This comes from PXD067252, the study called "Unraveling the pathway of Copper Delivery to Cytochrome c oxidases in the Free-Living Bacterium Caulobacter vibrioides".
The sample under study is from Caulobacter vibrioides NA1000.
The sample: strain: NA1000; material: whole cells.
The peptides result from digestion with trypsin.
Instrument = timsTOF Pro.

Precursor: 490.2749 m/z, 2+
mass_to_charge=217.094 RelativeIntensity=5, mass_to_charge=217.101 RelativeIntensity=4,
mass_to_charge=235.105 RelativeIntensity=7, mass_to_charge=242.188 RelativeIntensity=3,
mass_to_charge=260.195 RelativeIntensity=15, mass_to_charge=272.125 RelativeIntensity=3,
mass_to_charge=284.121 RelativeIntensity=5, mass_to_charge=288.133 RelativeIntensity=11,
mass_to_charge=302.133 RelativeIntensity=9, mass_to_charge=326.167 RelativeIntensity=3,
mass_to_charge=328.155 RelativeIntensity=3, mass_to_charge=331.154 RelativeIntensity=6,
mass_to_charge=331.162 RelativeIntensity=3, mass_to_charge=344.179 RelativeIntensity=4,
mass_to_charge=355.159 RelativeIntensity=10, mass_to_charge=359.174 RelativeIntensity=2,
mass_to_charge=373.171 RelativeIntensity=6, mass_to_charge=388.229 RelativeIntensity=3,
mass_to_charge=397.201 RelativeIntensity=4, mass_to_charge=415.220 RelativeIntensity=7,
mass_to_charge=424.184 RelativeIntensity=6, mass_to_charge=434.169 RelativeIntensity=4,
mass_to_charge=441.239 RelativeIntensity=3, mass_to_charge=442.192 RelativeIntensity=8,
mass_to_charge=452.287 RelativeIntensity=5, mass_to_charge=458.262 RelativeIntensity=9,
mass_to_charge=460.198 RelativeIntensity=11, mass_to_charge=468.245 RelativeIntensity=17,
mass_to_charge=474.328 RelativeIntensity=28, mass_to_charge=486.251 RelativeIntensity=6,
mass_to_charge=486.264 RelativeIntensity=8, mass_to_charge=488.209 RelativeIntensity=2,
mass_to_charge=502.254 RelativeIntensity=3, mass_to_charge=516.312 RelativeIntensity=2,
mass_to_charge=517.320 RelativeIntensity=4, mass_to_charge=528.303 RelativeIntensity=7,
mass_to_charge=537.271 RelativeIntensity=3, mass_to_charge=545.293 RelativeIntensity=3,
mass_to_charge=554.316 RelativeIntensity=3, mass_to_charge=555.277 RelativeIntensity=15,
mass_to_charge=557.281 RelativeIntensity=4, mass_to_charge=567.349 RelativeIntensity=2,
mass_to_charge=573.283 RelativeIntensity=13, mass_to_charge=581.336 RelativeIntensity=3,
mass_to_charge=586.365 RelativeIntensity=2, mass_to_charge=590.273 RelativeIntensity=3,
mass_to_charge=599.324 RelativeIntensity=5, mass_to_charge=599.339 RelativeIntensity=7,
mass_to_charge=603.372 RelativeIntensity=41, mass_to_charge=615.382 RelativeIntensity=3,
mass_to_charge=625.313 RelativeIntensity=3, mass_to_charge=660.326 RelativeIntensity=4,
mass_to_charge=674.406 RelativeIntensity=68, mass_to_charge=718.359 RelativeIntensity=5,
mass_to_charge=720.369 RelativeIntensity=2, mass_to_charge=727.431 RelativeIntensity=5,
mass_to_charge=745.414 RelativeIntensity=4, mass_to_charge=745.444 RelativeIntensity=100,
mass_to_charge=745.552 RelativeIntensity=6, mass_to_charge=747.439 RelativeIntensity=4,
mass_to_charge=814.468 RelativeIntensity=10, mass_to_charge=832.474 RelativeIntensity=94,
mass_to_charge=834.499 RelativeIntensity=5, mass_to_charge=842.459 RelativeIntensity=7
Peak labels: {"y(2) +LK": 260.195, "y(4) +TL": 474.328, "y(5) +E": 603.372, "y(6) +A": 674.406, "y(7) +A": 745.444, "y(8) +S": 832.474, "b(2) +FS": 235.105, "y(2)-H2O": 242.188, "y(7)-H2O": 727.431, "y(8)-H2O": 814.468, "b(2)-H2O": 217.094, "b(3)-H2O": 288.133, "b(4)-H2O": 359.174, "b(5)-H2O": 488.209, "AAE internal": 272.125, "AET-H2O internal": 284.121, "AET internal": 302.133, "ETL internal": 344.179, "AAET internal": 373.171, "AETL internal": 415.220}
Proposed peptide: FSAAETLLK
Match probability: 99%
Modifications: none
Elemental formula: C45H74N10O14
Precursor error: -3.4 ppm
Intensity explained: 65%
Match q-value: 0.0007
Protein: Alanine dehydrogenase (CCNA_03689, A0A0H3CC84)
Location: 143-151
Species: Caulobacter vibrioides
Neutral mass: 978.535 Da
Specificity: one end was not made by the enzyme